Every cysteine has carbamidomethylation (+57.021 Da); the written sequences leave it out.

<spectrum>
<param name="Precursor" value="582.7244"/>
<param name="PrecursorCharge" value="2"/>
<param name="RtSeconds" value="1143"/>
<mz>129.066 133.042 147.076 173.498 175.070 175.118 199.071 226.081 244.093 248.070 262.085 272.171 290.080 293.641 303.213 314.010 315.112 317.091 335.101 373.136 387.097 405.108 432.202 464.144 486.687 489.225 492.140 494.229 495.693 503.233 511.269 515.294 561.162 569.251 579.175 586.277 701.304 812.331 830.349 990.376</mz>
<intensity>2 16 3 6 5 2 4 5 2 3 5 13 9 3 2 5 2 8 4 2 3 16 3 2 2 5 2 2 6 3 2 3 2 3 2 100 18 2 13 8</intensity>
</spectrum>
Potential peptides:
  SSCEDPGCPR: secure
Mods: only the fixed ones | Formula: C43H69N15O19S2 | Precursor mass error: +0.6 ppm | Intensity explained: 87% | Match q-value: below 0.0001 | Protein: Tyrosine-protein kinase HCK (Hck, P08103) | Taxon: Mus musculus
Assignments:
mz,ion
133.042,imm(C(cam))
147.076,a2
175.070,b2
175.118,y1
248.070,int(SC)
262.085,int(CE-CO)
272.171,y2
290.080,int(CE)
293.641,y5++
315.112,int(PGC)
317.091,b3-H2O
335.101,b3
387.097,int(CED-H2O)
405.108,int(CED)
432.202,y3
464.144,b4
486.687,y8-H2O++
489.225,y4
492.140,int(SCED)
495.693,y8++
561.162,b5-H2O
569.251,y5-NH3
579.175,b5
586.277,y5
701.304,y6
812.331,y7-H2O
830.349,y7
990.376,y8

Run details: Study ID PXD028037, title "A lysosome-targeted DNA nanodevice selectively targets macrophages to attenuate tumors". The origin of the sample is Mus musculus. The study asks why tumor-associated macrophages cross-present antigens poorly, linking this to hyperactive lysosomal cysteine protease activity, and tests a lysosome-targeted DNA nanodevice (E64-DNA) that inhibits these proteases in mouse tumor models. Proteomics compared whole-cell lysates of M1 and M2 bone marrow-derived macrophages and sorted M1-like and M2-like tumor-associated macrophages. The peptides result from digestion with trypsin. The mass spectrometer used was Orbitrap Fusion Lumos, with HCD as the fragmentation method.